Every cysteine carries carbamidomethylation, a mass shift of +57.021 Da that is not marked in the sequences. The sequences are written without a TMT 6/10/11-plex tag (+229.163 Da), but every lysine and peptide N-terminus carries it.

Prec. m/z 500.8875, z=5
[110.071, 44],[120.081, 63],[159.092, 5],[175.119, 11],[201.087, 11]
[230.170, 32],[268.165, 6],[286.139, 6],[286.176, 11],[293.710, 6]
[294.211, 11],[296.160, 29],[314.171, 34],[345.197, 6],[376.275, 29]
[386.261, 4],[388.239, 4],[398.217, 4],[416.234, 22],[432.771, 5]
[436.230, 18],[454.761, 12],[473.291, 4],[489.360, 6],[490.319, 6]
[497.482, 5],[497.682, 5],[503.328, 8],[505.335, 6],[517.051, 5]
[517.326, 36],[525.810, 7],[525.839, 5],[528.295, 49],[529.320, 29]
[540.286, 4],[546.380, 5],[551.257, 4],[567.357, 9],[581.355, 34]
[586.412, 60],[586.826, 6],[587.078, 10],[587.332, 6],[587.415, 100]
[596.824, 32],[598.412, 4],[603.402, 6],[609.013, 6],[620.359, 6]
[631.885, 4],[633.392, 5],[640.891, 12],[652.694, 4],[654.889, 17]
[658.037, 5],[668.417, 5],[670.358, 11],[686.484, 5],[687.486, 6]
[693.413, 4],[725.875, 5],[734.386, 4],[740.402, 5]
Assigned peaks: y1 +R 175.119; y3 +FN 436.230; y4 +D 551.257; y5 2+ +K 454.761; y6 2+ +F 528.295; y7 2+ +H 596.824; y7 3+ 398.217; y8 2+ +F 670.358; y9 2+ +Q 734.386; y10 3+ +K 609.013; y11 3+ +F 658.037; b1 +D 345.197; b2 +A 416.234; b3 +I 529.320; b5 2+ +FK 517.326; b6 2+ +Q 581.355; b7 2+ +F 654.889; y9-NH3 2+ 725.875; a2 388.239; p-NH3 5+ 497.482; internal KD 473.291; internal FK 505.335; internal FKD 620.359; internal FKQ 633.392; Imm-H 110.071; Imm-F 120.081; whole tag 230.170; p-NH3 5+ isotope 497.682
Hits: {"DAIFKQFHFKDFNR": 0.99}
Chemical formula: C110[13C]12H181N26[15N]3O27
Cleavages seen: 12 of 13
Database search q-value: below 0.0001
Protein match: Pterin-4-alpha-carbinolamine dehydratase (Pcbd1, P61458)
Protein positions: 32-45
Organism: Mus musculus
Measured neutral mass: 2499.401 Da
Stretches of unproven order: F12-N13

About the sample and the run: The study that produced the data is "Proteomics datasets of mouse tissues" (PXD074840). Biological source: Mus musculus. Sample details: strain: C57BL/6N; sex: male and female mixed in TMT set. The digestion used trypsin. Instrument: Orbitrap Exploris 240 (fragmentation by HCD).